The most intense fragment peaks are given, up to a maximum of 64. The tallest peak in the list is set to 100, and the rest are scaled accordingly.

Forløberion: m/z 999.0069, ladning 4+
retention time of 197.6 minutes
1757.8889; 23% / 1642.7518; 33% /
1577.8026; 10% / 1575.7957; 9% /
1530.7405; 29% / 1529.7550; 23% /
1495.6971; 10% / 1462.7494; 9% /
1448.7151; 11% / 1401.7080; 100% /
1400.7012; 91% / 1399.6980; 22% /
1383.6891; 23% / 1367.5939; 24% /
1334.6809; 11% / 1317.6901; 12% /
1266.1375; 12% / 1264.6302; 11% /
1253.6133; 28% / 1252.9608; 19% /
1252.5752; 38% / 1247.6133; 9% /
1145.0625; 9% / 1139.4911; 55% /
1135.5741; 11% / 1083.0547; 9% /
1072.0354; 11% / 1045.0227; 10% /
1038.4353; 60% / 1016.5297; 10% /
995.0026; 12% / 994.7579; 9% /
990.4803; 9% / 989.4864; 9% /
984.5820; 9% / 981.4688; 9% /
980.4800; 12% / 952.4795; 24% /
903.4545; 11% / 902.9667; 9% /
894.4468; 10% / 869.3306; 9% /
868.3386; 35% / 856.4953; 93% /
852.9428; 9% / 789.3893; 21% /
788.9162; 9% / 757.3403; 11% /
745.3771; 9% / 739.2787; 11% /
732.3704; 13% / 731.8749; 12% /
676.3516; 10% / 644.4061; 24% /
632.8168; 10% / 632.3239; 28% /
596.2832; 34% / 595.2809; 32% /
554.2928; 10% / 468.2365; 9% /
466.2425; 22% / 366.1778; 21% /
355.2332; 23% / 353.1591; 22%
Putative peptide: VHEEEIRELQAQLQEQQVQVEMDMSKPDLTAALR isolated at M+1 (0.90)
Chemical formula: C168H279N49O59S2; Monoisotopic mass: 3990.9779 Da; Share of listed intensity explained: 28%; Order not fixed by the main ion series: V1-E3, E4-L9, E15-Q16, Q19-V20, D23-S25, P27-D28, L29-R34
Labelled peaks:
366.1778 → b3
632.3239 → b10++
644.4061 → y6
731.8749 → b12++
732.3704 → b12++ isotope
789.3893 → y14++
856.4953 → y8
894.4468 → y16-NH3++
902.9667 → y16++
952.4795 → y17++
984.5820 → y9
1016.5297 → y18++
1045.0227 → b17++
1072.0354 → y19-NH3++
1135.5741 → b9
1145.0625 → y20++
1317.6901 → y12
1334.6809 → b11
1448.7151 → y13
1462.7494 → b12
1495.6971 → b25-H2O++
1575.7957 → b13

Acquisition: The sample comes from Homo sapiens. Experimental condition: material: colon mucosa biopsy; clinical group: rheumatoid arthritis, gastrointestinal healthy; method: label-free LC-MS/MS, Q Exactive Plus, positive DDA. Proteins were digested with trypsin. Fragmentation type: HCD.